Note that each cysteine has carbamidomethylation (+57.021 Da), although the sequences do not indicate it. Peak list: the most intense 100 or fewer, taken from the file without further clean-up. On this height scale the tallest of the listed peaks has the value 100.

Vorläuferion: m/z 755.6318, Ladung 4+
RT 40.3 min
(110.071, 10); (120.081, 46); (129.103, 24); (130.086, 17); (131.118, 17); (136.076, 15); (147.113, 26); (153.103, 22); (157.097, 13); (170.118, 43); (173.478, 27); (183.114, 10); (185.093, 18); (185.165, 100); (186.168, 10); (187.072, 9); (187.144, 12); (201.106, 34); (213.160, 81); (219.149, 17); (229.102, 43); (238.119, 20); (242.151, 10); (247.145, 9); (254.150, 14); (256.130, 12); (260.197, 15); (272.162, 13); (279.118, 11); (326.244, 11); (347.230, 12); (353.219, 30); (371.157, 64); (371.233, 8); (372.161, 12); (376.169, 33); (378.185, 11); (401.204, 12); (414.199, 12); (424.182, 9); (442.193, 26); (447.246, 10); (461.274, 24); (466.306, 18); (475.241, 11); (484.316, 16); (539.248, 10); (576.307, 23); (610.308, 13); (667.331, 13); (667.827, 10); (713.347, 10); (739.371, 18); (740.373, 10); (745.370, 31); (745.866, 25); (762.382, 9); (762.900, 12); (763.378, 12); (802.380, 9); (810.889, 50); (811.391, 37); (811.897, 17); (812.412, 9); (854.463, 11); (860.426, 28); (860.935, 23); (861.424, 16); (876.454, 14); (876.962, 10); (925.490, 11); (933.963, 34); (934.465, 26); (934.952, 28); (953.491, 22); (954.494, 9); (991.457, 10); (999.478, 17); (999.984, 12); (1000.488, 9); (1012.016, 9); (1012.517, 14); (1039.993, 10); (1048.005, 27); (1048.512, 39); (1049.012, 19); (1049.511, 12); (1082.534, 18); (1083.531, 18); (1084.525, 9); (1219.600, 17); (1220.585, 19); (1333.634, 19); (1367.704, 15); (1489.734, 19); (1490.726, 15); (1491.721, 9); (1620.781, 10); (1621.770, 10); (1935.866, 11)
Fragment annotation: y1+ +K (147.113) | y2+ +L (260.197) | y3+ +S (347.230) | y4+ +N (461.274) | y5+ +D (576.307) | y6+ +Y (739.371) | y7+ +K[hydroxyisobutyryl] (953.491) | y8+ +E (1082.534) | y9+ +H (1219.600) | y9++ (610.308) | y10+ +N (1333.634) | y10++ (667.331) | y12+ +GV (1489.734) | y12++ (745.370) | y13+ +M (1620.781) | y13++ (810.889) | y14++ +V (860.426) | y15++ +F (933.963) | y16++ +M (999.478) | y17++ +P (1048.005) | b2+ +VI (213.160) | b3+ +I (326.244) | b5+ +SA (484.316) | b9+ (854.463) | b10+ +A (925.490) | y1-H2O+ (129.103) | y1-NH3+ (130.086) | y13-NH3++ (802.380) | b5-H2O+ (466.306) | a2+ (185.165) | int(GV) (157.097) | int(PS) (185.093) | int(AD) (187.072) | int(PM-CO) (201.106) | int(FV-CO) (219.149) | int(PM) (229.102) | int(SAP-H2O) (238.119) | int(FV) (247.145) | int(ISA-H2O) (254.150) | int(SAP) (256.130) | int(ISA) (272.162) | int(MF) (279.118) | int(PSAD) (371.157) | int(PMF) (376.169) | int(MFV) (378.185) | int(PSADA) (442.193) | int(PMFV) (475.241) | int(PSADAP) (539.248) | imm H (110.071) | imm F (120.081) | imm Y (136.076) | a2+ isotope (186.168) | int(PSAD) isotope (372.161) | y10++ isotope (667.827) | y6+ isotope (740.373) | y12++ isotope (745.866) | y13++ isotope (811.391) | y13++ 2nd isotope (811.897) | y14++ isotope (860.935) | y15++ isotope (934.465) | y7+ isotope (954.494) | y16++ isotope (999.984) | y16++ 2nd isotope (1000.488) | y17++ isotope (1048.512) | y17++ 2nd isotope (1049.012) | y17++ 3rd isotope (1049.511) | y8+ isotope (1083.531) | y8+ 2nd isotope (1084.525) | y12+ isotope (1490.726) | y12+ 2nd isotope (1491.721)
Top hit: VIISAPSADAPMFVMGVNHEK[hydroxyisobutyryl]YDNSLK
Assignment confidence: 90%
Modifications: hydroxyisobutyrylation on K21 | Calculated mass: 3018.4831 Da | Precursor mass error: +5.0 ppm | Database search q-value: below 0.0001 | Residues the ladder does not order: V1-I2, S4-A5, P6-D9, G16-V17

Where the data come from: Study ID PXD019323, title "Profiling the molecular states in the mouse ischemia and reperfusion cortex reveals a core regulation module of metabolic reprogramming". Sample origin: Mus musculus. The sample was digested using trypsin. Note that the data were acquired on Q Exactive Plus with HCD fragmentation.